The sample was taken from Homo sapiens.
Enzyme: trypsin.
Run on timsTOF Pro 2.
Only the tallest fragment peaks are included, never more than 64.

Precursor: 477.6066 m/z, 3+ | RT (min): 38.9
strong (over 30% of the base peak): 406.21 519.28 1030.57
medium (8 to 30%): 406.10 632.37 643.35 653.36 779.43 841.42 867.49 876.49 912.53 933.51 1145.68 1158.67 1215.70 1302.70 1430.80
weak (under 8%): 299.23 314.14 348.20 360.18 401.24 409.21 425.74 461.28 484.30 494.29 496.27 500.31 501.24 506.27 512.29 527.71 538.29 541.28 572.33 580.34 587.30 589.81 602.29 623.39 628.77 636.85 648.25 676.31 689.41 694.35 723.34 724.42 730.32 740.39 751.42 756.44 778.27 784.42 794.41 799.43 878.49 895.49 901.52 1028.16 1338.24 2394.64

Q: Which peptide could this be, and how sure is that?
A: KSGKPGPFLLSGSR
Probability correct: 0.99

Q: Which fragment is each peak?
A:
ion	m/z
b(4)	401.24
y(4)	406.21
internal-PGPFL	512.29
y(5)	519.28
b(6)-NH3	538.29
y(6)	632.37
y(13)-NH3++	643.35
y(7)	779.43
b(8)	799.43
y(8)	876.49
b(9)-NH3	895.49
b(9)	912.53
y(9)	933.51
y(10)	1030.57
y(11)	1158.67
y(12)	1215.70
y(13)	1302.70
parent	1430.80

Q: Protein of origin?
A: Platelet-activating factor acetylhydrolase IB subunit beta (PAFAH1B1, P43034), residues 303 to 316.

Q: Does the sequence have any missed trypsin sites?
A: It contains 1, located after K1.

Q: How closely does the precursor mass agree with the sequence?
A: Error in ppm: -4.3 (calculated m/z 477.6087).